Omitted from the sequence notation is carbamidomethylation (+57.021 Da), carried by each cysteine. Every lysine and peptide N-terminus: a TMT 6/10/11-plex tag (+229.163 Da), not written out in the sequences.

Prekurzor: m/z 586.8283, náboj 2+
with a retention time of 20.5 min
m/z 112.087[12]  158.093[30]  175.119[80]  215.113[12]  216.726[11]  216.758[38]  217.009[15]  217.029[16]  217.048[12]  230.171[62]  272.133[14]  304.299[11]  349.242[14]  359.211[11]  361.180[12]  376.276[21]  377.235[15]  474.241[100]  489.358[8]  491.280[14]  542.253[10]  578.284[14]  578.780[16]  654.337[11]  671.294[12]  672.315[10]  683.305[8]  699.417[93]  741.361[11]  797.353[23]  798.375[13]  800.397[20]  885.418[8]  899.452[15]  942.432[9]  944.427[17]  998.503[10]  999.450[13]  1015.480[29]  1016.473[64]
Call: EDPTQVVR 0.95
Modifications: only the fixed ones | Calculated mass: 1171.6400 Da | Intensity explained: 46% | Bond coverage: 4 of 7 | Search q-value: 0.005 | Order not shown by the fragments: P3-Q5
Peak annotations: {"imm(R-NH3)": 112.087, "y1-NH3": 158.093, "y1": 175.119, "cleaved tag": 230.171, "b1": 359.211, "b2": 474.241, "b4-H2O": 654.337, "y6": 699.417, "b5": 800.397}

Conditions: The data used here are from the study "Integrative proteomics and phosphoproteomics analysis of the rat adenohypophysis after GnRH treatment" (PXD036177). Species: Rattus norvegicus. Sample conditions: material: adenohypophysis; multiplexed conditions: negative control and GnRH (gonadorelin) treated. Enzymatic digestion was performed using trypsin. Instrument: Q Exactive HF, HCD.